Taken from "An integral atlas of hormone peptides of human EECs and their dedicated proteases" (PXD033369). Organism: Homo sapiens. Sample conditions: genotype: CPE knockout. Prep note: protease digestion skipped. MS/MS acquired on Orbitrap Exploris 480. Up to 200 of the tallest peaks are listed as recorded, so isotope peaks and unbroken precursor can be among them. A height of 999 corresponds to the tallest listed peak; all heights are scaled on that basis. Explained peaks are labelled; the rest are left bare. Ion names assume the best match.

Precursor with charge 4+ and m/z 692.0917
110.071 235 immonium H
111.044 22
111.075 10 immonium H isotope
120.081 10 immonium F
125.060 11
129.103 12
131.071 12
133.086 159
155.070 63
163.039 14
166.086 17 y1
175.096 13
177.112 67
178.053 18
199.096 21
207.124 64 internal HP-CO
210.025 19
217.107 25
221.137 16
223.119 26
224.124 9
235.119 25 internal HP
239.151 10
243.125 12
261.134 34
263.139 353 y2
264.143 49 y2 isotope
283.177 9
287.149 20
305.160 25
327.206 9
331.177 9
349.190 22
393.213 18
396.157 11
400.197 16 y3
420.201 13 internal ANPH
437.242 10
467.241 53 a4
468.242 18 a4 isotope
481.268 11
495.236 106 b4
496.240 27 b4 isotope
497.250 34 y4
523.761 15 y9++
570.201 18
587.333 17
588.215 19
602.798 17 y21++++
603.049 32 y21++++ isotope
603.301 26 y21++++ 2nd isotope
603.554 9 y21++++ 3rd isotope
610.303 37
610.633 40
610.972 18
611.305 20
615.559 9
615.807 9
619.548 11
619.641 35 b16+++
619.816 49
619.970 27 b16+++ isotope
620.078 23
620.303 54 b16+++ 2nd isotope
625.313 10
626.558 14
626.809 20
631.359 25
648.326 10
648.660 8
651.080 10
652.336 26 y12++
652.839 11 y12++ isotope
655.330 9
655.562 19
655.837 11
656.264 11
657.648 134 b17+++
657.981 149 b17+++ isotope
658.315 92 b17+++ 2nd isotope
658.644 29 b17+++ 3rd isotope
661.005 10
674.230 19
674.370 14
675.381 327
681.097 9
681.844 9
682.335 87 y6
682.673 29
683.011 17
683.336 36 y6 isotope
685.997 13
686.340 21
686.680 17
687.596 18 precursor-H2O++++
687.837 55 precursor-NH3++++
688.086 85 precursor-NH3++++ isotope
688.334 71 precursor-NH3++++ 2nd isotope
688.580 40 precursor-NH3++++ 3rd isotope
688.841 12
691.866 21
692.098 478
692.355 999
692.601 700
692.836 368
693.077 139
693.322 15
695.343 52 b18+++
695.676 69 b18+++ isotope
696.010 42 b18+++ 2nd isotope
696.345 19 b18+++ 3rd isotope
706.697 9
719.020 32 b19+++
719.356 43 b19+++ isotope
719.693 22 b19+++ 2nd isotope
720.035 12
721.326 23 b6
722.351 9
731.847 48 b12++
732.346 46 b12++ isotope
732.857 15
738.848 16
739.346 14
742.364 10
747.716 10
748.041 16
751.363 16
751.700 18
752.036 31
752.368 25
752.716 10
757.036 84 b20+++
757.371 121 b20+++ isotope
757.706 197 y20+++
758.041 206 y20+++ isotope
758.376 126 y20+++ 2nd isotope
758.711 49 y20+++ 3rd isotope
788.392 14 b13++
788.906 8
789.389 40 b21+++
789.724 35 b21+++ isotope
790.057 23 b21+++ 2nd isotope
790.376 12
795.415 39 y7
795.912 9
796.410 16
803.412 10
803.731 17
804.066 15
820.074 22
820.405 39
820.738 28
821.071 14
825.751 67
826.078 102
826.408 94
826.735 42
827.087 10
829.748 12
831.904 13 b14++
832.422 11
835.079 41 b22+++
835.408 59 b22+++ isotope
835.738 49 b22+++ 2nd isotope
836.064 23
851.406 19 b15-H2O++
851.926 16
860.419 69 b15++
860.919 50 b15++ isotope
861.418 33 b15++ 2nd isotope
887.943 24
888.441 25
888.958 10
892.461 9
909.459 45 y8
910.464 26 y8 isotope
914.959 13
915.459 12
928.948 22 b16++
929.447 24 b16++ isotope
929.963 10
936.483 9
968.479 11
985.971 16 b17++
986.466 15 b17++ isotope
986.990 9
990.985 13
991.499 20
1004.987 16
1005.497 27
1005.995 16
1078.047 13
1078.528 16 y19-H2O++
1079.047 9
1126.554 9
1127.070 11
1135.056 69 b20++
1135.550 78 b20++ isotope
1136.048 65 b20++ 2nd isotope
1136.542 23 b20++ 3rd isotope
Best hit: (pyro)-QFVHPEHRSFVDLSGHNLANPHPF
Certainty: secure
Alternative assignments: nothing close
Formula: C127H177N37O34
Error: +4.3 ppm
Bonds covered: 15 of 23
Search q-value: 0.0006
Species: Homo sapiens